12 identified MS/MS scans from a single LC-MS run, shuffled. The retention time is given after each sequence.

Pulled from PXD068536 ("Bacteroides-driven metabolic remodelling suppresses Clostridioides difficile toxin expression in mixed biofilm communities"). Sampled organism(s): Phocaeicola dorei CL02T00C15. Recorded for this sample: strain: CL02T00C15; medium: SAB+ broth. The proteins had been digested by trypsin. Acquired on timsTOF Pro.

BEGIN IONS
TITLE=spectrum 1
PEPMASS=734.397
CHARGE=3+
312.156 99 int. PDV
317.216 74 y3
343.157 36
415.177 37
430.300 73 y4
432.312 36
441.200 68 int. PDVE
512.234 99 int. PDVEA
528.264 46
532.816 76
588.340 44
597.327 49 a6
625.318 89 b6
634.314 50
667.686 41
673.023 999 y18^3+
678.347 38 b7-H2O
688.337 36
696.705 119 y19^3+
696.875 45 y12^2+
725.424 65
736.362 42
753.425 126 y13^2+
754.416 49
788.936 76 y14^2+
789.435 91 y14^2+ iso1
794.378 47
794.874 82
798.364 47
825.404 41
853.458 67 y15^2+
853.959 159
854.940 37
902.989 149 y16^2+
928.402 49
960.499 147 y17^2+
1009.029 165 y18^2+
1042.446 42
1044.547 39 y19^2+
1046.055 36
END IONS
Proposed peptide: IAPDVEALAEEYKDQVIIGK, probability 99%
tR = 49.8 min

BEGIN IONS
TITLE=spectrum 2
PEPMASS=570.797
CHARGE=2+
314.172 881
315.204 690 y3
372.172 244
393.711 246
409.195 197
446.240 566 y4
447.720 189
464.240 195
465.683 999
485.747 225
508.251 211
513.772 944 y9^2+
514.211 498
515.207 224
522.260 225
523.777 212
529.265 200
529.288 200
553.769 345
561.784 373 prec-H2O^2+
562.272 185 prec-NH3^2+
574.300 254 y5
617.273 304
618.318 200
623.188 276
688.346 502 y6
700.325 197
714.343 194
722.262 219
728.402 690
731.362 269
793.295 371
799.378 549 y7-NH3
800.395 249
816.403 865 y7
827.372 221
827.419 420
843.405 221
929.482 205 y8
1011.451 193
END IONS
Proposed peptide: NPLQNQMPAK, probability 99%
tR = 26.9 min

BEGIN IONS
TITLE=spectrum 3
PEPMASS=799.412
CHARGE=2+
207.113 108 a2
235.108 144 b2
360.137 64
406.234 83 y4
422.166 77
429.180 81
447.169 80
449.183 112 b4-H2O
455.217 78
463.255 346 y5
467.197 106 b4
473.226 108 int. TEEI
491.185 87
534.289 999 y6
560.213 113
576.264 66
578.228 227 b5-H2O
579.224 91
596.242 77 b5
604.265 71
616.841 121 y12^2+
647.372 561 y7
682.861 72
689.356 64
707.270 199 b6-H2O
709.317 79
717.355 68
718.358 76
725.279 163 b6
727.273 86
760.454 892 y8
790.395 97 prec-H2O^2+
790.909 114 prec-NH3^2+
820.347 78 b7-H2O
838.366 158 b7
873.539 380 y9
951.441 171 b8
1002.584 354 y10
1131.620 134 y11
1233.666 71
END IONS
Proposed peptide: SFMTEEILIAGSTAK, probability 99%
tR = 49.3 min

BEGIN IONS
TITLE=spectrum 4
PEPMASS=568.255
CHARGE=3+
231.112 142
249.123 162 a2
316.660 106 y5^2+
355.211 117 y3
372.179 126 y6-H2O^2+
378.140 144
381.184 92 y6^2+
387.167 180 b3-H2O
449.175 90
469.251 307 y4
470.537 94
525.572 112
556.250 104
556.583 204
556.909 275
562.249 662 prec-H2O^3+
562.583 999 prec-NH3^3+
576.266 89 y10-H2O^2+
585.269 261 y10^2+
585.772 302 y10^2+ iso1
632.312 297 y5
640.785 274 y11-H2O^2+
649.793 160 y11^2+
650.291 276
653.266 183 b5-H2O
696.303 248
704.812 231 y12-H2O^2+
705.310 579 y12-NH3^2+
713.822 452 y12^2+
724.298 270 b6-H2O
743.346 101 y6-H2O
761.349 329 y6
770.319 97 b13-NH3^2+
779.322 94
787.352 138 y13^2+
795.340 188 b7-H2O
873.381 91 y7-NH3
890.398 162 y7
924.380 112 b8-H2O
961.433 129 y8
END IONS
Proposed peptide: EFQEHAAEEYNHAK, probability 99%
tR = 21.9 min

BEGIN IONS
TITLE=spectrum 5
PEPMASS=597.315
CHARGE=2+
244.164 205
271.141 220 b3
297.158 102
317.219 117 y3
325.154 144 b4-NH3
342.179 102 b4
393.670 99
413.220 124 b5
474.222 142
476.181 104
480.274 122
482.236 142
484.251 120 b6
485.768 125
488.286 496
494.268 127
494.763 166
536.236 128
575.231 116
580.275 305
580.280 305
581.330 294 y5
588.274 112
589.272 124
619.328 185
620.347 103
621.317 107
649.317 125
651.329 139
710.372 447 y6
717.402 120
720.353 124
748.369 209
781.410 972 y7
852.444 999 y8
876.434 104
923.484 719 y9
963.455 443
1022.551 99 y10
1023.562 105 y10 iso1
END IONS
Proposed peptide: GNVAAAETYLGK, probability 99%
tR = 33.4 min

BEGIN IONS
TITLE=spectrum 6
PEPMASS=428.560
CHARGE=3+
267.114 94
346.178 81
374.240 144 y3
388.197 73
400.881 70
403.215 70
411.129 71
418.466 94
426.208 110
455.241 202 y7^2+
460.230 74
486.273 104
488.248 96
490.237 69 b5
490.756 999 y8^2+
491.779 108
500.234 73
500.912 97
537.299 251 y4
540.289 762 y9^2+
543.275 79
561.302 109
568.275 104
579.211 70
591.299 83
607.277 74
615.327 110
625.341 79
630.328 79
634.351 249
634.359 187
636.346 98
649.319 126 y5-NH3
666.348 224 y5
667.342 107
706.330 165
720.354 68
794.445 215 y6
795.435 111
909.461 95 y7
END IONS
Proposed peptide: GFVADKEYLNK, probability 99%
tR = 29.9 min

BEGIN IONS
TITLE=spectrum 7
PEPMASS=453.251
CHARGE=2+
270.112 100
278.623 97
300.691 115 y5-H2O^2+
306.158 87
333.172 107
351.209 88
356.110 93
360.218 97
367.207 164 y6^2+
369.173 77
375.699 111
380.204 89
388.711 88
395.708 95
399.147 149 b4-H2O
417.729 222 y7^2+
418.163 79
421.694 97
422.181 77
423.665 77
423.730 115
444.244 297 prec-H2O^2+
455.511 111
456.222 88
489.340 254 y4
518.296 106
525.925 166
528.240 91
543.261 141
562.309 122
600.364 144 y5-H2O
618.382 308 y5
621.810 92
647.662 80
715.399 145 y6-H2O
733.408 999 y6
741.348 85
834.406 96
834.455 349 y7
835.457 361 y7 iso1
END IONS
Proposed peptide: ATDELTKK, probability 99%
tR = 15.6 min

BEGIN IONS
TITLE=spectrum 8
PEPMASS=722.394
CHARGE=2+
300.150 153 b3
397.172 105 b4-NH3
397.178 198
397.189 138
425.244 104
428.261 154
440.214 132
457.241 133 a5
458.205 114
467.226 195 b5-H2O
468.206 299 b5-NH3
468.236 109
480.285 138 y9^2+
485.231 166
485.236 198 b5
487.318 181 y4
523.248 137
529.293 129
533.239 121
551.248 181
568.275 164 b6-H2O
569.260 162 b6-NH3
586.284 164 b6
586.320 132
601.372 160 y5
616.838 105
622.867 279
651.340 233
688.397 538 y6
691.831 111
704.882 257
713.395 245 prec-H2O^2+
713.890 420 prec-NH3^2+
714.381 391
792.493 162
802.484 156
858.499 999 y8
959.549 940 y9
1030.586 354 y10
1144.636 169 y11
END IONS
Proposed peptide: EGLNATGISNLLNK, probability 99%
tR = 45.8 min

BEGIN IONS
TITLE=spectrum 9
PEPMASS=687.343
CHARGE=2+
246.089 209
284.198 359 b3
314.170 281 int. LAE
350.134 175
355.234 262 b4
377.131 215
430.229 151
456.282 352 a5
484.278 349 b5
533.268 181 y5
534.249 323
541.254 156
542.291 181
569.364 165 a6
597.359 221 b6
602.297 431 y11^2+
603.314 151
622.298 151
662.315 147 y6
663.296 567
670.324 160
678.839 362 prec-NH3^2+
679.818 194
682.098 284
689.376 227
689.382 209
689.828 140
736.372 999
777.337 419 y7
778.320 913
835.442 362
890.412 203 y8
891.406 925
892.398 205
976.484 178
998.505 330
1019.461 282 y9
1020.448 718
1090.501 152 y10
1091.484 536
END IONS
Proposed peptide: GLLAELDENGNTK, probability 90%
Probably co-isolated: MNMYVGNLNYR (2+, m/z 687.82): b2 at 246.089 | b3 at 377.131 | y6 at 736.372 | y7 at 835.442 | y8 at 998.505
tR = 40.5 min

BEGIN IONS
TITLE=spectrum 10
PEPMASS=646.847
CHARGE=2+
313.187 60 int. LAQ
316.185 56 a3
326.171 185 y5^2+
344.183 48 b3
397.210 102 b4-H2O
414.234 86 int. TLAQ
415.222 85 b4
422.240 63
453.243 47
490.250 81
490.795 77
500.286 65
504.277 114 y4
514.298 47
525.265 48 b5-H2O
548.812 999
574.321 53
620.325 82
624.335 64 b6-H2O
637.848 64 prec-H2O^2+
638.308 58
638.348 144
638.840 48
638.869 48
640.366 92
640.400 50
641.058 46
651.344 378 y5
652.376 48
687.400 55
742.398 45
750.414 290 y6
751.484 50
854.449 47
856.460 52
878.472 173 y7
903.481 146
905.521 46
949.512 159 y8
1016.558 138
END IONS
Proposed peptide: ETLAQVFTEVR, probability 99%
tR = 49.1 min

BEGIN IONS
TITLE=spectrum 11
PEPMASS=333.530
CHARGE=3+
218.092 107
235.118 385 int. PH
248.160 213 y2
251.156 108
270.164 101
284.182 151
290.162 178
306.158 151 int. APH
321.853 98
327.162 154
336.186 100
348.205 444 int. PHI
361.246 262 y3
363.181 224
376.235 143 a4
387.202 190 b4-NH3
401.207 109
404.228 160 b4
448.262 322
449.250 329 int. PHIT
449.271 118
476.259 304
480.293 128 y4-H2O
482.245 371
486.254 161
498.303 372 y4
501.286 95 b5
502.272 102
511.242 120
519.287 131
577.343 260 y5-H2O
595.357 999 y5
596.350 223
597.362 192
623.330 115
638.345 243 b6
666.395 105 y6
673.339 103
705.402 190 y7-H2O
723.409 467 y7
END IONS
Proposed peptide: KFGAPHITK, probability 99%
tR = 22.6 min

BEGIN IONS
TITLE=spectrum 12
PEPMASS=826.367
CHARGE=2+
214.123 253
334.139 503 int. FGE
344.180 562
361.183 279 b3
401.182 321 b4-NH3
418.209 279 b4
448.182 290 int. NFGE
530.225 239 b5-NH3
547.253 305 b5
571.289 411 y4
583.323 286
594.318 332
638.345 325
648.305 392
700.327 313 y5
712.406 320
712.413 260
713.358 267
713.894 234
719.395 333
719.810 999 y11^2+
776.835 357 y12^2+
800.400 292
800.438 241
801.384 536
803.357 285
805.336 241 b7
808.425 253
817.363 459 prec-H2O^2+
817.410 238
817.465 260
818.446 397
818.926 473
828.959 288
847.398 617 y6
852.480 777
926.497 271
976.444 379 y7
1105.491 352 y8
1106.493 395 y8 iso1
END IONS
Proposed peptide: VNFGEEEFENYFK, probability 99%
tR = 49.7 min